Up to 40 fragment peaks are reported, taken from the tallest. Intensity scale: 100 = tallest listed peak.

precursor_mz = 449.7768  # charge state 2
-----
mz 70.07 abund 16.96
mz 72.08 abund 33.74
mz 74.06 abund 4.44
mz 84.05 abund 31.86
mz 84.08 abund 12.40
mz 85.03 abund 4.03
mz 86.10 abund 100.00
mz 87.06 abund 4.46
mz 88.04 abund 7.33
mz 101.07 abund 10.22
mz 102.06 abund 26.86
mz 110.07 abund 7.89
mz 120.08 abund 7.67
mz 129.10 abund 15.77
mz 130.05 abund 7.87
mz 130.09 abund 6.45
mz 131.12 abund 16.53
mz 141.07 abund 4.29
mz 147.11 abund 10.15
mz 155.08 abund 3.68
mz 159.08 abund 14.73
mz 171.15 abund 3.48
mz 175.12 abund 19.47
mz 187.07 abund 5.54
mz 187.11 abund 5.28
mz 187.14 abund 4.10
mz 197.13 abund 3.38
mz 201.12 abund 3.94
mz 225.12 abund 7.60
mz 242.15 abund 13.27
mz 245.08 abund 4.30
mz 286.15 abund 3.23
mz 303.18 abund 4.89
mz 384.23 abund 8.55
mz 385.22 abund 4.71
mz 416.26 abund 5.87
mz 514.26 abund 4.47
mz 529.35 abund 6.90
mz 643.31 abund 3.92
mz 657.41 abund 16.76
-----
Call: LQQLLQR
Assignment confidence: 0.90
Chemical formula: C39H71N13O11; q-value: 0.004; Stretches of unproven order: L1-Q2
Ions assigned: 84.05 (imm. Q-NH3), 86.10 (imm. L/I), 101.07 (imm. Q), 175.12 (y1), 225.12 (b2-NH3), 242.15 (b2), 286.15 (y2-NH3), 303.18 (y2), 416.26 (y3), 529.35 (y4), 657.41 (y5)

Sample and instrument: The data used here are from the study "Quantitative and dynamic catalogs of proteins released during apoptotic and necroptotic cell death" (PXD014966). The sample comes from Homo sapiens. Sample details: treatment: vehicle (DMSO); time: 7 h; method: label-free. Protease: trypsin. Ion dissociation was performed by HCD.